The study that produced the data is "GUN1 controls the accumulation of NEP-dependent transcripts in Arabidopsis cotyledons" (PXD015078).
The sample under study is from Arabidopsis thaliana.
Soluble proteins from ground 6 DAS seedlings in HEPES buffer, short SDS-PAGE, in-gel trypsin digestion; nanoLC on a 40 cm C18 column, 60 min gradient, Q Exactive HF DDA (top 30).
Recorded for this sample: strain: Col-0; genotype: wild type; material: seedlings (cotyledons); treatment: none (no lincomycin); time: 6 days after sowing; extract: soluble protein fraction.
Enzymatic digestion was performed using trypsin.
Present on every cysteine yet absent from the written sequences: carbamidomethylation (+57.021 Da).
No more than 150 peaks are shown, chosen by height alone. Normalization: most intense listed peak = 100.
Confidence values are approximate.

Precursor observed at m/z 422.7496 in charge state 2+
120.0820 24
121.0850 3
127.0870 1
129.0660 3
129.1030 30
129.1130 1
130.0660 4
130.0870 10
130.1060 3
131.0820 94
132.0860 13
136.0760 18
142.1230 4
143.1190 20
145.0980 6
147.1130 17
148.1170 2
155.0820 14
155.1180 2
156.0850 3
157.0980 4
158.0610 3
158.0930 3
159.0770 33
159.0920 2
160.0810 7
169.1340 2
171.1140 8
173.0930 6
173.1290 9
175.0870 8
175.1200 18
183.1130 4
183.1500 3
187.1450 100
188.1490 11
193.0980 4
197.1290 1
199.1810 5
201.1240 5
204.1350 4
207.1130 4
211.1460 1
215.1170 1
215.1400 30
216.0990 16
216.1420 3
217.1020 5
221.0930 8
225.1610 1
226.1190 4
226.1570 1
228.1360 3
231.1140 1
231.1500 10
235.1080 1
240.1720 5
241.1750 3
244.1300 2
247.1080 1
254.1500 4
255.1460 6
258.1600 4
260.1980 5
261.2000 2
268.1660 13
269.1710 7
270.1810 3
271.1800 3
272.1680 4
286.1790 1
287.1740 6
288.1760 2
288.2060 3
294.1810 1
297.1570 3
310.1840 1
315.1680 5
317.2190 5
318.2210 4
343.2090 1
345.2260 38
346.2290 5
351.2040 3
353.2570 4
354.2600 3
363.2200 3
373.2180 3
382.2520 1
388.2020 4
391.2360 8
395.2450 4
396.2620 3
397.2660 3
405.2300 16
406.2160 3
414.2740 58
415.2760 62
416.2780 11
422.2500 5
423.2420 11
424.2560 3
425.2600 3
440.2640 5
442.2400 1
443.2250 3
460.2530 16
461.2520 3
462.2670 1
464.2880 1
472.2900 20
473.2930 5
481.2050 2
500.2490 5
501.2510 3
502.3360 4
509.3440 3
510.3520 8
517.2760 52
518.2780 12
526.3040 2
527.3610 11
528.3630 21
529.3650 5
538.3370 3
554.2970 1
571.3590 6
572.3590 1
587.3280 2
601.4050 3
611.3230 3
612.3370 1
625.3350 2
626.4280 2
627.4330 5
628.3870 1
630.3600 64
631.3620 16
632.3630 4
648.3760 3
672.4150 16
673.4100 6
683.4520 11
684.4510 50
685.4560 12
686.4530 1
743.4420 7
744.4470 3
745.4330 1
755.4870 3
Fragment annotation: 129.1130 = immonium R, 158.0930 = y1-NH3, 175.1200 = y1, 187.1450 = a2, 188.1490 = a2 isotope, 197.1290 = b2-H2O, 215.1400 = b2, 216.1420 = b2 isotope, 271.1800 = y2-NH3, 288.2060 = y2, 345.2260 = y3, 346.2290 = y3 isotope, 442.2400 = y4-H2O, 443.2250 = y4-NH3, 460.2530 = y4, 461.2520 = y4 isotope, 500.2490 = y5-NH3, 501.2510 = y5-NH3 isotope, 517.2760 = y5, 518.2780 = y5 isotope, 630.3600 = y6, 631.3620 = y6 isotope, 632.3630 = y6 2nd isotope, 743.4420 = y7, 744.4470 = y7 isotope
ID: TLIGN(deam)GLR, very high, 99%
Modified residues: deamidation on N5
Calculated monoisotopic mass: 843.4814 Da
Neutral mass: 843.485 Da
Order taken from the database: none